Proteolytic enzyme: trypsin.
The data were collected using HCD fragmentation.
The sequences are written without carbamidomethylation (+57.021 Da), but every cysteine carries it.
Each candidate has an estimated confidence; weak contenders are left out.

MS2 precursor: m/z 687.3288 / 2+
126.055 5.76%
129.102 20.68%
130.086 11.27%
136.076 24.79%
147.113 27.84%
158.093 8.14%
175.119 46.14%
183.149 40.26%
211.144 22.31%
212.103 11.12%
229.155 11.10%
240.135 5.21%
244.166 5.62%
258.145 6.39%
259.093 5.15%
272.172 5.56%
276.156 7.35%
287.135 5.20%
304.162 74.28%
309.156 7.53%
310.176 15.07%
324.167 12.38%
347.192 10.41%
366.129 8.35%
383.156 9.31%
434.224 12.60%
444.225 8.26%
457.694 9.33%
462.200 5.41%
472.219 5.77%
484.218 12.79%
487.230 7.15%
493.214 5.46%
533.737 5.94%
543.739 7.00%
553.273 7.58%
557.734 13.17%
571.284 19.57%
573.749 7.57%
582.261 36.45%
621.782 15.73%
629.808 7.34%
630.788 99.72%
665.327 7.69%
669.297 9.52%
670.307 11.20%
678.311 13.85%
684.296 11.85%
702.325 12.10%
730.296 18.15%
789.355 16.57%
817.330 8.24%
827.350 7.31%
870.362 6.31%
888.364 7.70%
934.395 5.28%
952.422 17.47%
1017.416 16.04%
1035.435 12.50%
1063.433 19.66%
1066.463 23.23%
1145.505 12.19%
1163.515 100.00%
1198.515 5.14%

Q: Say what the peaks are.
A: y1-H2O = 129.102; y1-NH3 = 130.086; imm(Y) = 136.076; y1 = 147.113; a2 = 183.149; b2 = 211.144; internal-PN = 212.103; y2-H2O = 258.145; y2 = 276.156; internal-PPN = 309.156; y3 = 347.192; y4 = 434.224; internal-PNYS = 462.200; internal-PPNY = 472.219; y9++ = 533.737; y5-H2O = 553.273; y5 = 571.284; y10-NH3++ = 573.749; y10++ = 582.261; y11-H2O++ = 621.782; y11++ = 630.788; y6 = 702.325; internal-PNYSMH = 730.296; y7 = 789.355; y8 = 952.422; y9 = 1066.463; y10-H2O = 1145.505; y10 = 1163.515

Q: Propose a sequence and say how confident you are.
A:
1. LPPNYSMHSAEK (99%)